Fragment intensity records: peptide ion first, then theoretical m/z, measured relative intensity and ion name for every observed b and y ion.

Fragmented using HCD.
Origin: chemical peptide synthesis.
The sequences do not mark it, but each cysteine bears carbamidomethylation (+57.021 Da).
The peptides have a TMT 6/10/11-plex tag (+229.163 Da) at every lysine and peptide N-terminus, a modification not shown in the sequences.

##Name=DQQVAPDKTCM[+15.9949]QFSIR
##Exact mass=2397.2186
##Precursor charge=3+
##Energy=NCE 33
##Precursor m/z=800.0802
#1 708.370	100 [y9^2]
#2 771.420	100 [b5]
#3 601.314	83 [b3]
#4 983.500	83 [b7]
#5 175.119	67 [y1]
#6 345.197	67 [b1]
#7 700.383	67 [b4]
#8 473.256	33 [b2]
#9 670.882	33 [b8^2]
#10 721.406	33 [b9^2]
#11 801.422	33 [b10^2]
#12 814.410	33 [y11^2]
#13 849.929	17 [y12^2]

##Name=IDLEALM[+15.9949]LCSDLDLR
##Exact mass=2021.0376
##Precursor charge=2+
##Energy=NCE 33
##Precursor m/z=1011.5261
#1 288.203	100 [y2]
#2 458.281	43 [b2]
#3 516.314	22 [y4]
#4 343.254	21 [b1]
#5 700.408	19 [b4]
#6 175.119	17 [y1]
#7 771.445	16 [b5]
#8 884.529	15 [b6]
#9 571.365	11 [b3]
#10 991.488	5 [y8]
#11 1031.564	4 [b7]
#12 403.230	3 [y3]
#13 718.373	3 [y6]
#14 878.404	3 [y7]
#15 631.341	2 [y5]
#16 1144.649	2 [b8]
#17 1506.738	2 [b11]
#18 439.705	1 [y7^2]
#19 1251.607	1 [y10]

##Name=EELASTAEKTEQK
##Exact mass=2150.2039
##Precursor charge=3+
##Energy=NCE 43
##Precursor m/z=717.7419
#1 488.255	100 [b2]
#2 359.213	69 [b1]
#3 376.276	44 [y1]
#4 601.339	44 [b3]
#5 672.377	36 [b4]
#6 504.334	31 [y2]
#7 734.425	23 [y4]
#8 759.409	17 [b5]
#9 633.377	15 [y3]
#10 1060.536	11 [b8]
#11 546.345	10 [y5^2]
#12 860.456	9 [b6]
#13 931.493	8 [b7]
#14 832.485	7 [y11^2]
#15 709.401	6 [b9^2]
#16 824.446	6 [b11^2]
#17 646.385	5 [y7^2]
#18 740.425	5 [y9^2]
#19 775.943	4 [y10^2]
#20 888.475	4 [b12^2]
#21 610.866	3 [y6^2]
#22 759.924	2 [b10^2]
#23 897.006	2 [y12^2]
#24 1091.682	2 [y5]
#25 1291.762	2 [y7]
#26 1392.810	2 [y8]
#27 1220.725	1 [y6]
#28 1479.842	1 [y9]

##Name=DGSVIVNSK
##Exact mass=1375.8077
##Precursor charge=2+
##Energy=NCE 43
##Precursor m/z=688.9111
#1 345.197	100 [b1]
#2 588.319	27 [b4]
#3 701.403	24 [b5]
#4 577.351	23 [y3]
#5 463.308	19 [y2]
#6 676.419	18 [y4]
#7 376.276	15 [y1]
#8 489.251	15 [b3]
#9 1032.625	15 [y8]
#10 800.472	9 [b6]
#11 789.503	8 [y5]
#12 914.514	5 [b7]
#13 402.219	4 [b2]
#14 888.572	2 [y6]
#15 975.604	1 [y7]
#16 1001.547	1 [b8]

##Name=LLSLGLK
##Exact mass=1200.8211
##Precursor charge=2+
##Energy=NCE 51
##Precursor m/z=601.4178
#1 343.254	100 [b1]
#2 456.338	47 [b2]
#3 543.370	46 [b3]
#4 376.276	40 [y1]
#5 546.381	24 [y3]
#6 713.476	14 [b5]
#7 489.360	9 [y2]
#8 656.454	8 [b4]
#9 659.465	7 [y4]
#10 746.497	7 [y5]
#11 859.581	3 [y6]

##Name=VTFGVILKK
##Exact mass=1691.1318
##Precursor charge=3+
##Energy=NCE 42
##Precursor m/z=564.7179
#1 376.276	100 [y1]
#2 329.239	99 [b1]
#3 682.458	99 [y8^2]
#4 634.376	56 [b4]
#5 558.399	51 [y6^2]
#6 430.286	45 [b2]
#7 631.934	41 [y7^2]
#8 480.355	34 [y4^2]
#9 959.702	31 [y4]
#10 423.812	25 [y3^2]
#11 658.939	24 [b8^2]
#12 846.618	21 [y3]
#13 577.355	20 [b3]
#14 846.529	20 [b6]
#15 367.270	16 [y2^2]
#16 1115.792	13 [y6]
#17 529.889	10 [y5^2]
#18 1363.908	7 [y8]

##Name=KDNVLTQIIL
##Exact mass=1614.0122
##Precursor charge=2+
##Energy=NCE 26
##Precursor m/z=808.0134
#1 685.924	100 [b8^2]
#2 629.382	62 [b7^2]
#3 742.466	61 [b9^2]
#4 514.829	7 [b5^2]
#5 565.353	6 [b6^2]
#6 245.186	3 [y2]
#7 702.455	3 [b2]
#8 1028.651	3 [b5]
#9 1257.757	3 [b7]
#10 915.566	2 [b4]
#11 1129.698	2 [b6]
#12 1370.841	1 [b8]

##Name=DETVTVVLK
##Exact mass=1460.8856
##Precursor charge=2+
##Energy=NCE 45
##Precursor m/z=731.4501
#1 345.197	100 [b1]
#2 376.276	98 [y1]
#3 474.240	62 [b2]
#4 575.287	62 [b3]
#5 775.404	52 [b5]
#6 489.360	45 [y2]
#7 674.356	40 [b4]
#8 588.428	28 [y3]
#9 874.472	21 [b6]
#10 687.497	11 [y4]
#11 788.544	9 [y5]
#12 973.540	7 [b7]

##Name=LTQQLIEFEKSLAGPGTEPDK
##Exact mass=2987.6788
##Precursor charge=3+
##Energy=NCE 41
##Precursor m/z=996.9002
#1 376.276	100 [y1]
#2 588.355	77 [y3]
#3 343.254	45 [b1]
#4 700.419	43 [b4]
#5 813.503	34 [b5]
#6 572.361	25 [b3]
#7 444.302	21 [b2]
#8 972.520	15 [y7]
#9 1029.541	15 [y8]
#10 1055.630	15 [b7]
#11 926.587	14 [b6]
#12 888.519	13 [b11^2]
#13 845.003	9 [b10^2]
#14 1100.578	9 [y9]
#15 717.398	8 [y4]
#16 491.303	5 [y2]
#17 875.467	5 [y6]
#18 945.061	5 [b12^2]
#19 1202.698	4 [b8]
#20 1300.695	4 [y11]
#21 1331.741	4 [b9]
#22 818.446	3 [y5]
#23 1009.090	3 [b14^2]
#24 829.480	2 [y12^2]
#25 980.580	2 [b13^2]
#26 1201.173	2 [b18^2]